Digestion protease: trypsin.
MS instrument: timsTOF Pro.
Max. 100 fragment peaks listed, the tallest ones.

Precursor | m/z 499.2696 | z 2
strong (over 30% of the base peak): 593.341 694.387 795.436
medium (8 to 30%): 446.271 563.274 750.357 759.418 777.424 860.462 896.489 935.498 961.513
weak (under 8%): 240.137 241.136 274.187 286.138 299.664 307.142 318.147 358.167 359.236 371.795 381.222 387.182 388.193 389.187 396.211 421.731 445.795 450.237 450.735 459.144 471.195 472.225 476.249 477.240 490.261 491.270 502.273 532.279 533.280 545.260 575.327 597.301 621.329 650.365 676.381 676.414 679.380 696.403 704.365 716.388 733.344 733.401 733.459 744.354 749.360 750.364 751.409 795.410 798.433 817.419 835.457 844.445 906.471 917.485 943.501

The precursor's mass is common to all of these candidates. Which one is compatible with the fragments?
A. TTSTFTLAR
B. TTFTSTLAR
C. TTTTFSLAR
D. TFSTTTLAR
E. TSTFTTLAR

Pick C, TTTTFSLAR. In terms of matched b and y ions, the counts are 3 for A, 3 for B, 6 for C, 2 for D and 2 for E.

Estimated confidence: 0.99
Peak labels:
286.138 → b3-H2O
359.236 → y3
446.271 → y4
490.261 → precursor-H2O 2+
575.327 → y5-H2O
593.341 → y5
676.381 → y6-H2O
694.387 → y6
777.424 → y7-H2O
795.436 → y7
896.489 → y8